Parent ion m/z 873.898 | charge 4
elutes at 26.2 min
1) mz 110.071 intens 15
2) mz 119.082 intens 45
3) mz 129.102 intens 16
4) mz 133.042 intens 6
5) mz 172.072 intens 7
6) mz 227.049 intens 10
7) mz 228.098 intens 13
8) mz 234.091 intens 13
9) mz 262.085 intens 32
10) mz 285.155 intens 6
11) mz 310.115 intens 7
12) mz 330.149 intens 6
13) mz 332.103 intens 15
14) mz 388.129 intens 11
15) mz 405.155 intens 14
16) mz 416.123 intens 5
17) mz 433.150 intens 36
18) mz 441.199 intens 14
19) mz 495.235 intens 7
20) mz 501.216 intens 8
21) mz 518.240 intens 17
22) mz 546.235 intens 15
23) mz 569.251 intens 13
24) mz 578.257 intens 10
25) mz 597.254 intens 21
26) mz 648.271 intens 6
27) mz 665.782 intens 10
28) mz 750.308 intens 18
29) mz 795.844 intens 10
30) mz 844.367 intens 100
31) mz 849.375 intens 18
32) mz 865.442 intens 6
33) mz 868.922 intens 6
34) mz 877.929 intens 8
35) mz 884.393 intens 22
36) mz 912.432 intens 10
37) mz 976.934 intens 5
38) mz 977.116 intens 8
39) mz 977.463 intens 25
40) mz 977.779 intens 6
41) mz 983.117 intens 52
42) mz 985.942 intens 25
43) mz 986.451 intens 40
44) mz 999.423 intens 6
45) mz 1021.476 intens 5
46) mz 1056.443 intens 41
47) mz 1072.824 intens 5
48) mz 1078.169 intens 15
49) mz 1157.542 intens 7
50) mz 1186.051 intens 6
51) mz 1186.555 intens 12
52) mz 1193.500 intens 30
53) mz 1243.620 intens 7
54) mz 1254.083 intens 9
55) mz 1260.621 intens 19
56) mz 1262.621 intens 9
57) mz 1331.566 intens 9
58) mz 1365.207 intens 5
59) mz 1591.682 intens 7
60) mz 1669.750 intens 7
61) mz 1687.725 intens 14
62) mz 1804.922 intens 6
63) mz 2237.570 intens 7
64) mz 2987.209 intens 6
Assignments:
imm. H: 110.071
imm. C(cam): 133.042
internal GN: 172.072
a2: 234.091
b2: 262.085
internal GNI: 285.155
internal DHG: 310.115
internal C[Carbamidomethyl]GN: 332.103
y3-NH3: 405.155
b4-NH3: 416.123
b4: 433.150
internal PDLD: 441.199
internal PPYH: 495.235
a5: 518.240
b5: 546.235
y4: 569.251
internal PDLDH: 578.257
y10++: 597.254
b12++: 648.271
y11++: 665.782
y13++: 795.844
y14++: 844.367
y7: 884.393
y24+++: 912.432
y17-H2O++: 976.934
y26+++: 983.117
y17++: 985.942
y17++ M+1: 986.451
y8: 999.423
y9: 1056.443
y10: 1193.500
y22++: 1254.083
y14: 1687.725
Rank 1: TC[Carbamidomethyl]GNIPDLDHGDVKPSVPPYHHGDSVEFSC[Carbamidomethyl]R (prob. 99%)
PTMs: carbamidomethylation on C2 and carbamidomethylation on C30 | Formula: C149H222N44O50S2 | Monoisotopic mass: 3491.5623 Da | Bond coverage: 15 of 30 | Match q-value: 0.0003 | Neutral mass: 3491.563 Da

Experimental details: Protein digestion was performed with trypsin. Acquisition instrument: Q Exactive.